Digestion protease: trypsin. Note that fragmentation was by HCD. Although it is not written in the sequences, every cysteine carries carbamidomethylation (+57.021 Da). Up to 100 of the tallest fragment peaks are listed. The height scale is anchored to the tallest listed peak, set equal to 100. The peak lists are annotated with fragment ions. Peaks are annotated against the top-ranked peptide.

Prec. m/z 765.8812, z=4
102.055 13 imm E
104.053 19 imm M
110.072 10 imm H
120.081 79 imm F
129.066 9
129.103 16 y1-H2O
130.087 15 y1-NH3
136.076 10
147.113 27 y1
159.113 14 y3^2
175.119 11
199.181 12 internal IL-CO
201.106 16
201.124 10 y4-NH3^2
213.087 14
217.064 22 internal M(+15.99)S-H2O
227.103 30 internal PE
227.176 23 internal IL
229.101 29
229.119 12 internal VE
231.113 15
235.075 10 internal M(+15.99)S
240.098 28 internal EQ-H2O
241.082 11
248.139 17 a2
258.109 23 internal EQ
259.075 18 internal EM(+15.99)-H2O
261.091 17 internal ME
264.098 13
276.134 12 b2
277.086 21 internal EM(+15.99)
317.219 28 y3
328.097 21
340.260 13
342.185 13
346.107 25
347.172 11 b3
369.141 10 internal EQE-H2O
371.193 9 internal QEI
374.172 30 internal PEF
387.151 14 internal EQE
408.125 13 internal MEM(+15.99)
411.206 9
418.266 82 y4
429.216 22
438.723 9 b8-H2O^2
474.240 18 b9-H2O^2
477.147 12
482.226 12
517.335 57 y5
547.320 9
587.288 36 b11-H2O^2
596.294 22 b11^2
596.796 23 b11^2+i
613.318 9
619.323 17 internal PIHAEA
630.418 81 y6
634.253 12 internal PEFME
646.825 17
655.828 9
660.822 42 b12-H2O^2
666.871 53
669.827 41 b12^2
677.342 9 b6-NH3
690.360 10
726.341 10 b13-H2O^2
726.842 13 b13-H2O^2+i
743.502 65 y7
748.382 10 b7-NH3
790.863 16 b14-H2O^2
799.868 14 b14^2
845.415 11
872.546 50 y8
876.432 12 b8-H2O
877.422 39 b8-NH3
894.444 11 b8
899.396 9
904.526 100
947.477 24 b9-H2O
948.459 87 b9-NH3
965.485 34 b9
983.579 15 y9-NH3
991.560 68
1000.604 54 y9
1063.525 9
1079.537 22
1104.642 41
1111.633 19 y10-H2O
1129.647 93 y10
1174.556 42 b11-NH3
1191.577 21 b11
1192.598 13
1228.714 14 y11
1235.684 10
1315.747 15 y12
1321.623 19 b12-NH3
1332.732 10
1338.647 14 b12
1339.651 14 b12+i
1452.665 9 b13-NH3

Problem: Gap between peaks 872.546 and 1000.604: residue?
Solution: A difference of 128.058 is observed; it matches glutamine (Q), residue mass 128.059.

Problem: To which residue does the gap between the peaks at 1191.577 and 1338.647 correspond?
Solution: The interval measures 147.070 and matches phenylalanine (F), residue mass 147.068.

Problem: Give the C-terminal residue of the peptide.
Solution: Lysine, symbol K.

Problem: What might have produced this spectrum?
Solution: QFAPIHAEAPEFMEM(+15.99)SVEQEILVTGIK
Estimated probability: 90%
Other candidates: QFAPIHAEAPEFM(+15.99)EMSVEQEILVTGIK (confidence 10%)

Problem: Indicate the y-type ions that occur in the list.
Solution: y1, y3, y4, y5, y6, y7, y8, y9, y10, y11 and y12.

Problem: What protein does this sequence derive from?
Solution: ATP synthase F(1) complex subunit beta, mitochondrial (ATP5F1B, P06576, Homo sapiens), residues 162 to 188.